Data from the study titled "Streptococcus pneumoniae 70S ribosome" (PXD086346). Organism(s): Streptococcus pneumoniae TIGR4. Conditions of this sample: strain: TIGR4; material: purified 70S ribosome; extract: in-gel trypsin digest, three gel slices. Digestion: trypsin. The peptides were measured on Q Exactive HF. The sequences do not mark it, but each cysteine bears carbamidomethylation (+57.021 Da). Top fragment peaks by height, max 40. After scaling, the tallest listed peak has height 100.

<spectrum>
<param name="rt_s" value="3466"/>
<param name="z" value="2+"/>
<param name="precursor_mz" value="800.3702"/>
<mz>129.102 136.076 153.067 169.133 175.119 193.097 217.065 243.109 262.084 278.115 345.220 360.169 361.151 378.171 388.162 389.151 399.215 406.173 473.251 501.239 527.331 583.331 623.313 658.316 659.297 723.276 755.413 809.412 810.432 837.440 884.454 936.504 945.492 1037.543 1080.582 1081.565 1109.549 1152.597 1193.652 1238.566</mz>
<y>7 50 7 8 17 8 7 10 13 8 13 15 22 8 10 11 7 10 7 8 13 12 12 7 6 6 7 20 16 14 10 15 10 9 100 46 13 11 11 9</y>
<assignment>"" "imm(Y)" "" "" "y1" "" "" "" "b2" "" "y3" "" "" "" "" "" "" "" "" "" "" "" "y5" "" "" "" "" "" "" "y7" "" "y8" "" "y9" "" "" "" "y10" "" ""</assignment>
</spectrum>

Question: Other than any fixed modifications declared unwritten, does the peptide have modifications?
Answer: Yes, the peptide is modified: oxidation on M1.

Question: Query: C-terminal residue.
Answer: Arginine (R).

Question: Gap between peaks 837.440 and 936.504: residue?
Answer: It works out to 99.064, which fits valine (V) (residue mass 99.068).

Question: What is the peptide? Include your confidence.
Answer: M[Oxidation]NADDTVTIYDVAR (99%)
Probably co-isolated: QGGYLPVENNPALAR (2+, m/z 799.92): b3 (243.109); y7 (755.413); y8 (884.454); y11 (1193.652)